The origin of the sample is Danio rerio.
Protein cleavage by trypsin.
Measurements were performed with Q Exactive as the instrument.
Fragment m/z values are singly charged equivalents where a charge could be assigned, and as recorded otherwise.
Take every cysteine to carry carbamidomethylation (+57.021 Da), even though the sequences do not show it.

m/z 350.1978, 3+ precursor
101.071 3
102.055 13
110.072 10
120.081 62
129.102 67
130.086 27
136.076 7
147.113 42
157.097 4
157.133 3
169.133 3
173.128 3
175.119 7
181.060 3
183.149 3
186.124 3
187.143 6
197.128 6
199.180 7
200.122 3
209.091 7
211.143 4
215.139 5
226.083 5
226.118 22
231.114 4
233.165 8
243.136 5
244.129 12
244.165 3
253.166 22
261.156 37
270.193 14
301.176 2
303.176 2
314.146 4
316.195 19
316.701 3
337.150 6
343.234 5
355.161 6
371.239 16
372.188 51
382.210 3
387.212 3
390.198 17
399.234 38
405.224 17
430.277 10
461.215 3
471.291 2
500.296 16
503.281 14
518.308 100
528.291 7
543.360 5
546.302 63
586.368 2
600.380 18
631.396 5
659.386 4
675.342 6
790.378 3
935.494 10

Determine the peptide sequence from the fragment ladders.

The neutral mass is 1047.572 Da for the 3+ precursor at m/z 350.1978.

y series, read from the C-terminus, starting from water plus a proton (19.018):
y1 147.113: +128.095 = K
y2 261.156: +114.043 = N
y3 390.198: +129.042 = E
y4 503.281: +113.083 = L/I
y(n) 935.494: +432.213 = an open gap
The whole peptide (MH+) lies 113.08 above the last y ion, matching L/I

b ions: N-terminus first, starting mass one proton (1.007):
b2 270.193: +269.186 = a mass that would fit L/I + R
b3 399.234: +129.041 = E
b4 546.302: +147.068 = F
b5 659.386: +113.084 = L/I
From the end of the b ladder to the whole peptide (MH+, less water): 371.18 = an open gap

Across the two ladders, b 270.193 to the complement of y 935.494: 156.10 = R

With a calculated mass of 1047.571 Da, IREFLENK is the matched peptide. Caveat: nothing in these steps tells L from I.

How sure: 0.99
Peak assignments:
- 147.11: y_1
- 261.16: y_2
- 390.20: y_3
- 503.28: y_4
- 935.49: y_7
- 270.19: b_2
- 399.23: b_3
- 200.12: b_3²⁺
- 546.30: b_4
- 659.39: b_5
- 129.10: y_1-H2O
- 130.09: y_1-NH3
- 244.13: y_2-NH3
- 372.19: y_3-H2O
- 243.14: y_4-H2O²⁺
- 253.17: b_2-NH3
- 382.21: b_3-NH3
- 528.29: b_4-H2O
- 371.24: a_3
- 518.31: a_4
- 631.40: a_5
- 102.06: Imm-E
- 120.08: Imm-F